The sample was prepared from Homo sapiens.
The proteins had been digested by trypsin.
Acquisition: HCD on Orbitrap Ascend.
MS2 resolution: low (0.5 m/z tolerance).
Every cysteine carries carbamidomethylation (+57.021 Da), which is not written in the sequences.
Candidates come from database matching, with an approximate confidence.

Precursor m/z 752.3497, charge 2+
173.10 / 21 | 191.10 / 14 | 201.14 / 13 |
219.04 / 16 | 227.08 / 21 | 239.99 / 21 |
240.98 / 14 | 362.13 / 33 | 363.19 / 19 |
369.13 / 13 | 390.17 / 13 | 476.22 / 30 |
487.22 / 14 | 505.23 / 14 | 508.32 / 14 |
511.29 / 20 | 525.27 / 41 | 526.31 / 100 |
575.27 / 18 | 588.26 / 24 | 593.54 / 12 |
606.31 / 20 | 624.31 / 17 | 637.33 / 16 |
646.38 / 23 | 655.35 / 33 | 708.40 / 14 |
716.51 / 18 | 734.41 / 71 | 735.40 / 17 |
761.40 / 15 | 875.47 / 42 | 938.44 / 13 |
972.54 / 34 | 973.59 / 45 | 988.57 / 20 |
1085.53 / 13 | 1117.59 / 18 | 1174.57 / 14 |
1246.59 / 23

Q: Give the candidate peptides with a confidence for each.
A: EQEELNDAVGFSR[+10.0083]
Confidence in the match: 0.99

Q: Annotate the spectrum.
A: 239.99: b2-H2O | 369.13: b3-H2O | 476.22: y4 | 575.27: y5 | 646.38: y6 | 761.40: y7 | 875.47: y8 | 988.57: y9 | 1085.53: b10 | 1117.59: y10 | 1246.59: y11

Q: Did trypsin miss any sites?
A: None present.

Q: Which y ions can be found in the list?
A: y4, y5, y6, y7, y8, y9, y10 and y11.

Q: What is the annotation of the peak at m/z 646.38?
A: Identity of m/z 646.38: y6 - the last 6 residues (AVGFSR), charge 1+.

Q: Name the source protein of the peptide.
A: Poly(A)-specific ribonuclease PARN (PARN, O95453), residues 260 to 272.